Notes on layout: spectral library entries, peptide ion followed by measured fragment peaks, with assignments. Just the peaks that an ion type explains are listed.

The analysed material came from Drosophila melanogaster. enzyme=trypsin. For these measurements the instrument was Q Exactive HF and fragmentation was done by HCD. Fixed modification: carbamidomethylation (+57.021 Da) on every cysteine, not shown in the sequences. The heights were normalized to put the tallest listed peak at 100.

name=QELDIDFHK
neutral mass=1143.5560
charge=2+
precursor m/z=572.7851
Mass	int	assignment
84.05	20	immonium E-18
84.08	26	immonium K-17
86.10	100	immonium L/I
101.07	10	a1
110.07	58	immonium H
120.08	9	immonium F
129.10	40	y1-18
130.09	20	y1-17
147.11	31	y1
201.12	21	internal LD-28
229.12	16	internal LD
230.11	16	a2
240.10	16	b2-18
241.08	15	b2-17
258.11	11	b2
266.16	16	y2-18
284.17	28	y2
285.13	15	internal FH
354.17	6	b3-17
400.16	10	internal DFH
431.24	23	y3
468.21	11	b4-18
546.27	28	y4
563.78	20	prec-18^2+
659.35	25	y5
696.32	26	b6-18
774.38	29	y6
843.39	9	b7-18
887.47	21	y7
Probability: 99%